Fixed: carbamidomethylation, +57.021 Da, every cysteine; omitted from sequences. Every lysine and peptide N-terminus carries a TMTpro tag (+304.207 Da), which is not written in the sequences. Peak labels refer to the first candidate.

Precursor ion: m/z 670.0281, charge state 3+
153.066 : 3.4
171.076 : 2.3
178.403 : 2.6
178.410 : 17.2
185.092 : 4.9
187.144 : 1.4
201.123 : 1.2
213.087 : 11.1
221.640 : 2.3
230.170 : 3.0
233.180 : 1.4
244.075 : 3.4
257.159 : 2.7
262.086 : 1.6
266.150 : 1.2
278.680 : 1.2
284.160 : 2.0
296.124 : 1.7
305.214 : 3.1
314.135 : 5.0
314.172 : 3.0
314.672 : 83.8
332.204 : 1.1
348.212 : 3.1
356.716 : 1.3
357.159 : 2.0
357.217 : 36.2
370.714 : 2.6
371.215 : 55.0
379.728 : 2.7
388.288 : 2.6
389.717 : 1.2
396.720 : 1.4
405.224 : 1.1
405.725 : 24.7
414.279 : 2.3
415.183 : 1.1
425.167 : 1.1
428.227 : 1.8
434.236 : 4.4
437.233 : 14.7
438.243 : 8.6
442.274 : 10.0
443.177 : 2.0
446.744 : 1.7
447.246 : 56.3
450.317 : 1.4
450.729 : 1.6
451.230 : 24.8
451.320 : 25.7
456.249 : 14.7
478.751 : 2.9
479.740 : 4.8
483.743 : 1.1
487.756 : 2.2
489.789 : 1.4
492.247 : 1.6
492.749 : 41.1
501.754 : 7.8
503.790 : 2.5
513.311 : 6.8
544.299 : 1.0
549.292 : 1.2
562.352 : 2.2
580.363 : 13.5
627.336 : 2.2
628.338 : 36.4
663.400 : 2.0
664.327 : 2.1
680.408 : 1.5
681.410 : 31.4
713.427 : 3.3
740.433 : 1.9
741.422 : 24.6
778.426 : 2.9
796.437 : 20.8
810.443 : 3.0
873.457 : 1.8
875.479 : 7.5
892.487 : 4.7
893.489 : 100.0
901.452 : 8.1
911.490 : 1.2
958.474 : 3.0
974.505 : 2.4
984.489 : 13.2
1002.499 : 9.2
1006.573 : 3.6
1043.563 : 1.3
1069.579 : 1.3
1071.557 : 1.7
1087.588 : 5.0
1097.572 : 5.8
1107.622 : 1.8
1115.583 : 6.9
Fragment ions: 185.09 = int PD-CO; 213.09 = int PD; 221.64 = b1(2+); 244.08 = int CT-H2O; 257.16 = b2(2+); 262.09 = int CT; 296.12 = int PDT-H2O; 305.21 = intact tag; 314.14 = int PDT; 314.67 = b3(2+); 332.20 = y3-H2O(2+); 371.22 = b4(2+); 389.72 = y4-H2O(2+); 414.28 = a1; 438.24 = y5-H2O(2+); 442.27 = b1; 443.18 = int PDTE; 447.25 = y5(2+); 451.23 = b5(2+); 451.32 = y1; 492.75 = b6-H2O(2+); 501.75 = b6(2+); 503.79 = y6(2+); 513.31 = b2; 549.29 = b7-H2O(2+); 562.35 = y2-H2O; 580.36 = y2; 628.34 = b3; 663.40 = y3-H2O; 681.41 = y3; 713.43 = a4; 741.42 = b4; 778.43 = y4-H2O; 796.44 = y4; 873.46 = a5; 875.48 = y5-H2O; 893.49 = y5; 901.45 = b5; 974.51 = a6; 984.49 = b6-H2O; 1002.50 = b6; 1006.57 = y6; 1087.59 = a7; 1097.57 = b7-H2O; 1107.62 = y7; 1115.58 = b7
Peptide: HADICTLPDTEK
Match probability: 99%
Calculated mass: 2007.0592 Da
Mass error: +1.6 ppm
Explained intensity: 77%
Bond coverage: 11 of 11
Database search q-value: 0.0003
Taxon: Bos taurus
Observed mass: 2007.062 Da

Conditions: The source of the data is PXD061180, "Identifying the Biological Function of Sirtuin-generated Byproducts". The sample was sourced from Homo sapiens. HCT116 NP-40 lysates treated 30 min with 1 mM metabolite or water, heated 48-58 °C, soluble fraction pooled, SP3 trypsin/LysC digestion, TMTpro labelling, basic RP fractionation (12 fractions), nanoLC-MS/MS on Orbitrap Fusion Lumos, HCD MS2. Sample details: strain: HCT116; material: cell lysate; extract: soluble fraction after 48-58 °C heat gradient; multiplexed treatments: water control, O-acetyl-ADP-ribose, ADP-ribose, nicotinamide, NAD, AMP (1 mM each). Protein cleavage by trypsin. Spectra were recorded on Orbitrap Fusion Lumos using HCD fragmentation.